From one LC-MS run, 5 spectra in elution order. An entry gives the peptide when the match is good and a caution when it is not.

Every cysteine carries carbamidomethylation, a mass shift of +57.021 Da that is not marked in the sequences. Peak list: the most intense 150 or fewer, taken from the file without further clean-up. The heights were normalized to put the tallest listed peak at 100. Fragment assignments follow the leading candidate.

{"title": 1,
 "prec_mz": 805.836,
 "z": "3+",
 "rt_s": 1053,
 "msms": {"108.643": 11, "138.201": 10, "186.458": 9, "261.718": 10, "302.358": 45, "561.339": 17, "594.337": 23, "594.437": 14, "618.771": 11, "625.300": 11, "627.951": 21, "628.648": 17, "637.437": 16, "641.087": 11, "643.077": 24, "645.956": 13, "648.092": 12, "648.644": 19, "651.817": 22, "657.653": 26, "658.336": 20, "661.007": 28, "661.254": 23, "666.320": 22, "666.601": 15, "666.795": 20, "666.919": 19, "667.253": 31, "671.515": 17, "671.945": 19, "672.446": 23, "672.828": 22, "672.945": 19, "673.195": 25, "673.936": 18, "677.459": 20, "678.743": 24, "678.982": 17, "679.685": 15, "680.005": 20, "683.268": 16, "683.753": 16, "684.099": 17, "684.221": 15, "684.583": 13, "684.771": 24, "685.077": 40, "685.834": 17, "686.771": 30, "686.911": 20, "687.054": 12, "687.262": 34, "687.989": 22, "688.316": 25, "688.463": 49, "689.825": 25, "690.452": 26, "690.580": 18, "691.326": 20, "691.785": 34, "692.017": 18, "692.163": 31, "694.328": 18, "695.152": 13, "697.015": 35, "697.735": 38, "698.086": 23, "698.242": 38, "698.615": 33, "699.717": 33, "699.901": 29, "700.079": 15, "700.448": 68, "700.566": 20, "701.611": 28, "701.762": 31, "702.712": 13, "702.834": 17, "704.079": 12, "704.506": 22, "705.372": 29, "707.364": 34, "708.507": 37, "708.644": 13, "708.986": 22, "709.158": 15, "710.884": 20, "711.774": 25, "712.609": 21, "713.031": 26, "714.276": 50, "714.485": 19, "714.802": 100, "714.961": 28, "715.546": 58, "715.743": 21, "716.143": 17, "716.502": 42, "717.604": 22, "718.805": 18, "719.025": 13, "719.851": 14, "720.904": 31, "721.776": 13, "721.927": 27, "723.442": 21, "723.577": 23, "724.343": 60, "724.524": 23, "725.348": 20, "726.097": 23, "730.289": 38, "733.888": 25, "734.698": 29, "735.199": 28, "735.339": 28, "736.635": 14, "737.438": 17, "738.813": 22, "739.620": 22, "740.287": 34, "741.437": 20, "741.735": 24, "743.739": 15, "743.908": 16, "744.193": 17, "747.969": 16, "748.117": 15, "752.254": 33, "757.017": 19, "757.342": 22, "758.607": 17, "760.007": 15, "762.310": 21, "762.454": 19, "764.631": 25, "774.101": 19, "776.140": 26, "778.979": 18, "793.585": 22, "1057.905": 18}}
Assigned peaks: none
Top hit: unassigned

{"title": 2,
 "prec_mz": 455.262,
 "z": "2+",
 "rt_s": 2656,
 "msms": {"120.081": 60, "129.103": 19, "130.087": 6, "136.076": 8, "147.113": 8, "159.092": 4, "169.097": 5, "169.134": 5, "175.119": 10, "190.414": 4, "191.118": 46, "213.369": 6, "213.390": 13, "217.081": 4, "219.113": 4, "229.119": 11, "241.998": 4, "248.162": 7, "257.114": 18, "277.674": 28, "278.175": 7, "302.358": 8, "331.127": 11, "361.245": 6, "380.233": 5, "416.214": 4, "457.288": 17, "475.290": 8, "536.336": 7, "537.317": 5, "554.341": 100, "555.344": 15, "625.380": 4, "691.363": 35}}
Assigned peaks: none
Top hit: unassigned

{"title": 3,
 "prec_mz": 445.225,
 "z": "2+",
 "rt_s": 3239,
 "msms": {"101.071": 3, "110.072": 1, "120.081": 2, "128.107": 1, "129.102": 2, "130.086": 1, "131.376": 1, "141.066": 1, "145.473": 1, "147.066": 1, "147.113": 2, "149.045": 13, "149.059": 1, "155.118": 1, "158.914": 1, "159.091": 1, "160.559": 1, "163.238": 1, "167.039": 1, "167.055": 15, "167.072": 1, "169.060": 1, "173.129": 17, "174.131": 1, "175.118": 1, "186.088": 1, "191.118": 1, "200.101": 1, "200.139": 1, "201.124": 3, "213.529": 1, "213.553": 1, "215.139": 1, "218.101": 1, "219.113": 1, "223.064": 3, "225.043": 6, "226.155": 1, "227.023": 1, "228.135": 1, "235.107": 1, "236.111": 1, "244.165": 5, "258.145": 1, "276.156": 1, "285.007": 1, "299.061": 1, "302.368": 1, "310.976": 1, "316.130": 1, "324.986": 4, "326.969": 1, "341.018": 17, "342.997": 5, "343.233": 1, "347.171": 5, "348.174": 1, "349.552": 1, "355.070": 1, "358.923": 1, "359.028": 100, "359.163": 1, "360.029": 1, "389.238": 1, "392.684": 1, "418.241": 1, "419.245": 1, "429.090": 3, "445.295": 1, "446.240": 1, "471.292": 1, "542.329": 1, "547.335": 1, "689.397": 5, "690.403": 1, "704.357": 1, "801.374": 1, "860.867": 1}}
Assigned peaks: 147.113: y1 +K | 276.156: y2 +E | 389.238: y3 +L | 704.357: y5 +WE | 186.088: b2 +AN | 129.102: y1-H2O | 130.086: y1-NH3 | 258.145: y2-H2O | 801.374: y6-NH3 | 169.060: b2-NH3 | 159.091: Imm-W
Top hit: ANWELEK (unlikely)

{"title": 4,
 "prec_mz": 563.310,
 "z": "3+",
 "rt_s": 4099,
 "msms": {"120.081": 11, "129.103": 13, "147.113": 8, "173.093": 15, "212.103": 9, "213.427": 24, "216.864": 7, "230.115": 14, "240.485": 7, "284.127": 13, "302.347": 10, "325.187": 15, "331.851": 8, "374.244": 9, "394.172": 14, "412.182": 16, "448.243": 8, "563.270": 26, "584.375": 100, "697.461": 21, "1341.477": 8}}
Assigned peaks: none
Top hit: none found

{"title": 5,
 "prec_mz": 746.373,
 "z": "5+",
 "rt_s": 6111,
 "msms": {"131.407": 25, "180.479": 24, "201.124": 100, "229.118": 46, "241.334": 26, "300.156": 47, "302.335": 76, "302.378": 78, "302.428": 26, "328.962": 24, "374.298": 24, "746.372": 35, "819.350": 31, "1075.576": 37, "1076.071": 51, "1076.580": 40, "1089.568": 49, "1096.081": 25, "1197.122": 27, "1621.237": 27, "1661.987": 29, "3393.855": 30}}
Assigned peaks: none
Top hit: no confident match

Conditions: Organism(s): Saccharomyces cerevisiae. Recorded for this sample: material: isolated mitochondria; extract: digitonin-solubilised protein complexes, blue native gel slice; fraction: gel slice 113. Proteins were subjected to digestion with trypsin. Instrument of acquisition: Orbitrap Exploris 480.